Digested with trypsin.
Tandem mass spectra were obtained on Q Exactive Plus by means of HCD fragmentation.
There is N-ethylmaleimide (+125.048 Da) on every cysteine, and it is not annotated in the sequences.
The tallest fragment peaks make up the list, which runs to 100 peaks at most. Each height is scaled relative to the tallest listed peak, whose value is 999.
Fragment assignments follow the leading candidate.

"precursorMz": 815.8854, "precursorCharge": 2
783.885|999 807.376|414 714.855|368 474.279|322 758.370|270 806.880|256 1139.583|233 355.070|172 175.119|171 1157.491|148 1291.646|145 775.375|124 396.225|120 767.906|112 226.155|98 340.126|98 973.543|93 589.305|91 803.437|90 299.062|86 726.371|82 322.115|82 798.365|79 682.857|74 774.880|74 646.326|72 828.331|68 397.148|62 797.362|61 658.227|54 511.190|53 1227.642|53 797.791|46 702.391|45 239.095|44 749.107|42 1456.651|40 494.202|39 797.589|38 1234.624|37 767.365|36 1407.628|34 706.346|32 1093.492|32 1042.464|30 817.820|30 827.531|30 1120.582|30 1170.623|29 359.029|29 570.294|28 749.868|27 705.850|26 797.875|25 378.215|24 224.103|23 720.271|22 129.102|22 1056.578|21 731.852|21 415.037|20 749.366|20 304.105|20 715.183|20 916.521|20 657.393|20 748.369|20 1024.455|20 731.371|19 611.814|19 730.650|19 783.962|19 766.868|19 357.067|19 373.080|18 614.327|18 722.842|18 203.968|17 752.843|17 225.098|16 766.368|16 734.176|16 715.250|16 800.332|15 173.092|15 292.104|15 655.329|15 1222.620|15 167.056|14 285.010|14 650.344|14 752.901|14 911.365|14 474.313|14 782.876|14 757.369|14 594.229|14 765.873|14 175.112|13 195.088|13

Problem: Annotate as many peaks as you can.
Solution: [(175.119, "y1"), (474.279, "y4"), (589.305, "y5"), (702.391, "y6"), (803.437, "y7"), (916.521, "y8"), (973.543, "y9"), (1120.582, "y10"), (1234.624, "y11"), (1291.646, "y12"), (646.326, "y12^2"), (714.855, "y13^2"), (758.370, "y14^2"), (340.126, "b3"), (397.148, "b4"), (511.190, "b5"), (658.227, "b6"), (715.250, "b7"), (828.331, "b8"), (1042.464, "b10"), (1157.491, "b11"), (1456.651, "b14"), (1056.578, "y10-64"), (1170.623, "y11-64"), (1227.642, "y12-64"), (614.327, "y12-64^2"), (682.857, "y13-64^2"), (705.850, "y13-18^2"), (706.346, "y13-17^2"), (726.371, "y14-64^2"), (749.366, "y14-18^2"), (322.115, "b3-18"), (594.229, "b6-64"), (911.365, "b9-18"), (1024.455, "b10-18"), (1093.492, "b11-64"), (800.332, "a8"), (783.885, "precursor-64^2"), (806.880, "precursor-18^2"), (807.376, "precursor-17^2"), (195.088, "internal-HG"), (225.098, "internal-SH"), (749.868, "y14-18^2 isotope")]

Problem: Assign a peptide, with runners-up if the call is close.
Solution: DSHGNM[Oxidation]GLTIDGNKR - 99%

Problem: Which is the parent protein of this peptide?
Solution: Regulator of chromosome condensation (Rcc1, P25171), residues 155 to 169.

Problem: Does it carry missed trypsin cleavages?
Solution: The peptide has 1, after K14.

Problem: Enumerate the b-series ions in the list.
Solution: b3, b4, b5, b6, b7, b8, b10, b11 and b14.

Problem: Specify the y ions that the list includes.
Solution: y1, y4, y5, y6, y7, y8, y9, y10, y11, y12, y13 and y14.